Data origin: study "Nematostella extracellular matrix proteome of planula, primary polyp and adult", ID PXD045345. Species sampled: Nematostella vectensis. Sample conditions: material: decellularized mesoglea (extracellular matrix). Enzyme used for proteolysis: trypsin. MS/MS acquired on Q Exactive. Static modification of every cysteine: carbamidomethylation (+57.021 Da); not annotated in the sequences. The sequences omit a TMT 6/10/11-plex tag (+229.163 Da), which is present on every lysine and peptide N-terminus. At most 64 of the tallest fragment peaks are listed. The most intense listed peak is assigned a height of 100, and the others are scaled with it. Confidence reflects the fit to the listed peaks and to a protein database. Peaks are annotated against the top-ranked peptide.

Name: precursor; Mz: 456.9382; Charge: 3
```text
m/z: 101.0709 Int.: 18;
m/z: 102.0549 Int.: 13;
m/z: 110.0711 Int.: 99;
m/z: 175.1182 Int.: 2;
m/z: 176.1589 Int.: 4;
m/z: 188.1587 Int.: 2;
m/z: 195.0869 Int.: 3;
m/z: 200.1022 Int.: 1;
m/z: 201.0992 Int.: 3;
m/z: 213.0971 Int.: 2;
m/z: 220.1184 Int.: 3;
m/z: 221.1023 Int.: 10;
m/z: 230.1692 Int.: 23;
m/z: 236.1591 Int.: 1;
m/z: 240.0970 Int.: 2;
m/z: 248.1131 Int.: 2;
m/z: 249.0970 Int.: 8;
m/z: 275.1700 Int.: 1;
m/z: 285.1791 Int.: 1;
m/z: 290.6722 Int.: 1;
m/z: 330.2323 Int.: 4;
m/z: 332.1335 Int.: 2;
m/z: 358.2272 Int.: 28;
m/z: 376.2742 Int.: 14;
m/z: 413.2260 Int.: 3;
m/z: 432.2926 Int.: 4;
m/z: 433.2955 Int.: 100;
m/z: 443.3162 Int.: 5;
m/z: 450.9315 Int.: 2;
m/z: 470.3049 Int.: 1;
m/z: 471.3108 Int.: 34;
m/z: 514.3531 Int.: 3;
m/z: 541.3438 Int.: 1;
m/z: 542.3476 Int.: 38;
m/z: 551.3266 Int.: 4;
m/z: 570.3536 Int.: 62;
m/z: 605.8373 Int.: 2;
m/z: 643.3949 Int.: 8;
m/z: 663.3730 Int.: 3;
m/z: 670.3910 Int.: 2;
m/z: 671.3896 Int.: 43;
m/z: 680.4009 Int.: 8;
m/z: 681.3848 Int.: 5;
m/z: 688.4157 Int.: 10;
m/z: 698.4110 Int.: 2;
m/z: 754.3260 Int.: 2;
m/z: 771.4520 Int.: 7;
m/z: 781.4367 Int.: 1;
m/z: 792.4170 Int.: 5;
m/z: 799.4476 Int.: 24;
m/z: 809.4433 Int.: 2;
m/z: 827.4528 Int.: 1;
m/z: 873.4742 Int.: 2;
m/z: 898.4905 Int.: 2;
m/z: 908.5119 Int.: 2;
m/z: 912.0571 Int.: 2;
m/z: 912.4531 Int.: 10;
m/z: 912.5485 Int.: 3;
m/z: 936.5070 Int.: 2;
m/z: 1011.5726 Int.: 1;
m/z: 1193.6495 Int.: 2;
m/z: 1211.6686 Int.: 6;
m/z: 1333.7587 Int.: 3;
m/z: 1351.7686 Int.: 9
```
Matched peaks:
y1 +K	376.2742
y2 +G	433.2955
y3 +H	570.3536
y4 +Q	698.4110
y5 +E	827.4528
y6 +A	898.4905
y7 +L	1011.5726
b1 +Q	358.2272
b2 +L	471.3108
b3 +A	542.3476
b4 +E	671.3896
b5 +Q	799.4476
b6 +H	936.5070
y4-H2O	680.4009
y4-NH3	681.3848
y5-H2O	809.4433
b5-H2O	781.4367
a1	330.2323
a2	443.3162
a3	514.3531
a4	643.3949
a5	771.4520
a6	908.5119
precursor-H2O^3	450.9315
int(HG)	195.0869
Q immonium	101.0709
E immonium	102.0549
H immonium	110.0711
intact tag	230.1692
Suggested sequence: QLAEQHGK (prob. 99%)
Matched intensity: 82% | Bonds covered: 7 of 7 | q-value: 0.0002 | Protein's organism: Nematostella vectensis | Measured neutral mass: 1367.793 Da | Order taken from the database: none